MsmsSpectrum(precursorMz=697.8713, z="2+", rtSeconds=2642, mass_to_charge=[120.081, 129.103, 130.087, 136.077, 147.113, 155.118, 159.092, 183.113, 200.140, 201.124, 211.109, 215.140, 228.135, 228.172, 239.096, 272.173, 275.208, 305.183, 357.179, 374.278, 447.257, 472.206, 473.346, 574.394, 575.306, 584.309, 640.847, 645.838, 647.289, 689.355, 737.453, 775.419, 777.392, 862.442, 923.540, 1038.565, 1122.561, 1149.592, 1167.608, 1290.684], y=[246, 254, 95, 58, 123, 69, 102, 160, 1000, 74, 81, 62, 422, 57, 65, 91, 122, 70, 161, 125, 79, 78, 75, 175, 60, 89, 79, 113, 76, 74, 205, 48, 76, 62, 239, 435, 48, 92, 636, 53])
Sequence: NLEDWYTVVKK - 0.99
Monoisotopic mass: 1393.7242 Da; Species: Homo sapiens; Stretches of unproven order: none
Ions assigned:
y1-H2O 129.103
y1-NH3 130.087
Y immonium 136.077
y1 147.113
W immonium 159.092
internal TV-H2O 183.113
a2 200.140
internal TV 201.124
b2-NH3 211.109
b2 228.135
internal VK 228.172
y2 275.208
b3 357.179
y3 374.278
b4 472.206
y4 473.346
y5 574.394
y9-H2O++ 575.306
y9++ 584.309
y10++ 640.847
precursor-NH3++ 689.355
y6 737.453
y7 923.540
y8 1038.565
y9-H2O 1149.592
y9 1167.608

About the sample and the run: Organism of origin: Homo sapiens. Fragmentation by HCD.